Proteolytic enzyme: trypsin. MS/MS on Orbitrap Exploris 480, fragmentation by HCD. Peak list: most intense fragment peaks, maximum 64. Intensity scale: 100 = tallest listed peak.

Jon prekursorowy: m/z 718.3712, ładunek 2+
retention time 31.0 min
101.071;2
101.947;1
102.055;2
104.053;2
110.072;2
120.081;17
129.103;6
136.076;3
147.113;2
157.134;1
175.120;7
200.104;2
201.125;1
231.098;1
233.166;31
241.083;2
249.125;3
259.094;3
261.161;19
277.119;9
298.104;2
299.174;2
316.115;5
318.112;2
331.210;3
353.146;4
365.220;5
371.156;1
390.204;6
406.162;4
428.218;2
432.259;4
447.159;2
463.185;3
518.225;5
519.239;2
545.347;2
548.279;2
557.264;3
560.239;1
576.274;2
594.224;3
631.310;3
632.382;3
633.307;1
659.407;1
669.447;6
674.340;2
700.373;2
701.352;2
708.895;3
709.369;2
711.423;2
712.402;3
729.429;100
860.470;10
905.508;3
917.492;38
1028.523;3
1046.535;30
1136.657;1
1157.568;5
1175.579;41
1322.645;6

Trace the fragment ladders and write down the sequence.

A precursor at m/z 718.3712 with charge 2+ means a neutral mass of 1434.728 Da.

y ions, from the C-terminus, starting at water plus a proton (19.018):
y1 175.120: +156.102 = R
y(n) 331.210: +156.090 = a gap that may be R, or G + V (this step gives no order)
y(n) 432.259: +101.049 = T
y(n) 545.347: +113.088 = L/I
y(n) 632.382: +87.035 = S
y(n) 729.429: +97.047 = P
y(n) 860.470: +131.041 = M
y(n) 917.492: +57.022 = G
y(n) 1046.535: +129.043 = E
y(n) 1175.579: +129.044 = E
y(n) 1322.645: +147.066 = F
Interval from the last y ion to the full peptide (MH+): 113.09 = L/I

The b-ion series, read from the N-terminus, with a start of 1.007 (one proton):
b2 261.161: +260.154 = a gap that may be F + L/I (this step gives no order)
b3 390.204: +129.043 = E
b(n) 576.274: +186.070 = a gap that may be W, or A + D, or E + G (this step gives no order)

Putting the steps together: LFEEGMPSLT{156.090}R. This is not a full sequence. Each L may be isoleucine.

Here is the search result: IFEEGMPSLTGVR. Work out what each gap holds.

156.090 Da is GV, whose residues add up to 156.090.
Peptide mass: 1434.718 Da (calculated).

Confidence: very strong, 99%
Labelled peaks: imm E 102.055; imm M 104.053; imm F 120.081; y1 175.120; SL internal 201.125; EE-CO internal 231.098; a2 233.166; EE-H2O internal 241.083; FE-CO internal 249.125; EE internal 259.094; b2 261.161; FE internal 277.119; EEG-H2O internal 298.104; EEG internal 316.115; EGM internal 318.112; y3 331.210; y7(2+) 365.220; b3 390.204; FEE internal 406.162; y4 432.259; EEGM internal 447.159; FEEG internal 463.185; y5 545.347; b5 576.274; y6 632.382; prec-H2O(2+) 709.369; y7-H2O 711.423; y7-NH3 712.402; y7 729.429; y8 860.470; y9 917.492; y10-H2O 1028.523; y10 1046.535; y11-H2O 1157.568; y11 1175.579; y12 1322.645